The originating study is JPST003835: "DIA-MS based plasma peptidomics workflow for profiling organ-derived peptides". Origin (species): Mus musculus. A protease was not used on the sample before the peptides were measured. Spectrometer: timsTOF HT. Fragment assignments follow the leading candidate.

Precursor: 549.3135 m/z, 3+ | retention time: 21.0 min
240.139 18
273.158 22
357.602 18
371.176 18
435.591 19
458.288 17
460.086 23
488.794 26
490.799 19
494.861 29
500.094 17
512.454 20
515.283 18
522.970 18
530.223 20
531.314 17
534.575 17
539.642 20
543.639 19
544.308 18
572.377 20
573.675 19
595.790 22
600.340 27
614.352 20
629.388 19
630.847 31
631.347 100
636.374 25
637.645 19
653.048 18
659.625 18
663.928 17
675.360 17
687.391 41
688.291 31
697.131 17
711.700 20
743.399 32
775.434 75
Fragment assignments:
531.314 y5
775.434 y7
630.847 y11++
687.391 y12++
273.158 b3
515.283 b5
614.352 b6
743.399 b7
543.639 p-NH3+++
Possible identities: {"SGKIEVEKPFAIAKE": "99%"}
Calculated monoisotopic mass: 1644.9087 Da | Precursor error: +6.1 ppm | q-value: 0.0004 | Taxon: Mus musculus | Measured neutral mass: 1644.919 Da | Order taken from the database: S1-K3, P9-F10, A11-E15